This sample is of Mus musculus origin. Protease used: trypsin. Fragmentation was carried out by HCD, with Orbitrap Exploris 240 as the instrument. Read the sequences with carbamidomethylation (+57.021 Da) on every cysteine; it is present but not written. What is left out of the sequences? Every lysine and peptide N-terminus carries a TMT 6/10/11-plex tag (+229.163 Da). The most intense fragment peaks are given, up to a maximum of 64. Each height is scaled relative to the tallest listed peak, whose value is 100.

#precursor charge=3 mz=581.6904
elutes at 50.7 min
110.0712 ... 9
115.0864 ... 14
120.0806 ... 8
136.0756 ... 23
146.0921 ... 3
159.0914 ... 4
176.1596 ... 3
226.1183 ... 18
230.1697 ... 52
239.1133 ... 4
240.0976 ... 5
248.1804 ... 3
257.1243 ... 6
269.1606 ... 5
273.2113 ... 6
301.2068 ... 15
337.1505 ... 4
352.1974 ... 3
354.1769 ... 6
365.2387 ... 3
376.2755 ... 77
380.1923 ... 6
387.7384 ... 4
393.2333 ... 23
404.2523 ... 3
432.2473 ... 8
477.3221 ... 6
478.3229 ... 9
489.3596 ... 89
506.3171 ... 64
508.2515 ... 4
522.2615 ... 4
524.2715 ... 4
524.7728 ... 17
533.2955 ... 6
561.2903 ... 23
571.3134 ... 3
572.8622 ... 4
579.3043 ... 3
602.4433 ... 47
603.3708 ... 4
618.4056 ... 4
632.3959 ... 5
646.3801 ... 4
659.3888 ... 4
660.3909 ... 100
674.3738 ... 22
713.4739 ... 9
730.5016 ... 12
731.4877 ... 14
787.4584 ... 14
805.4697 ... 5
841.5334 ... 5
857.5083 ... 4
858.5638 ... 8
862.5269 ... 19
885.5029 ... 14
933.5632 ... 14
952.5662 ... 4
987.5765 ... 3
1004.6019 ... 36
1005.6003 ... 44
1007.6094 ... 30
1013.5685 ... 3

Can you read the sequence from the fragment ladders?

For the precursor at m/z 581.6904 in charge state 3+, the neutral mass is 1742.049 Da.

y-ion series, C-terminus onward, starting at 19.018 (water plus a proton):
y1 376.2755: +357.2577 = K(+229.16)
y2 489.3596: +113.0841 = L/I
y3 602.4433: +113.0837 = L/I
y4 730.5016: +128.0583 = Q
y5 858.5638: +128.0622 = Q
From the last y ion to the intact peptide (MH+): 884.49 = an open gap

b series, reading in from the N-terminus, initial value a proton (1.007):
b1 393.2333: +392.2260 = Y with the terminal +229.16
b2 506.3171: +113.0838 = L/I
b3 603.3708: +97.0537 = P
b4 660.3909: +57.0201 = G
b6 885.5029: +225.1120 = a gap, perhaps P + Q
b7 1013.5685: +128.0656 = Q

Combined: YLPG[225.1120]QQLLK. These steps give only the mass of each gap. Any L could be I.

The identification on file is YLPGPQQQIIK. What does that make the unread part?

225.1120: PQ, 225.111 by calculation
The whole peptide comes to 1742.050 Da, against 1742.049 measured.

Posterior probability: 0.99
Matched peaks: 136.08 [imm. Y], 226.12 [int. PQ], 230.17 [cleaved tag], 257.12 [int. QQ], 354.18 [int. PQQ], 365.24 [a1], 376.28 [y1], 380.19 [int. PGPQ], 393.23 [b1], 478.32 [a2], 489.36 [y2], 506.32 [b2], 508.25 [int. PGPQQ], 602.44 [y3], 603.37 [b3], 632.40 [a4], 660.39 [b4], 713.47 [y4-NH3], 730.50 [y4], 841.53 [y5-NH3], 857.51 [a6], 858.56 [y5], 885.50 [b6], 1013.57 [b7]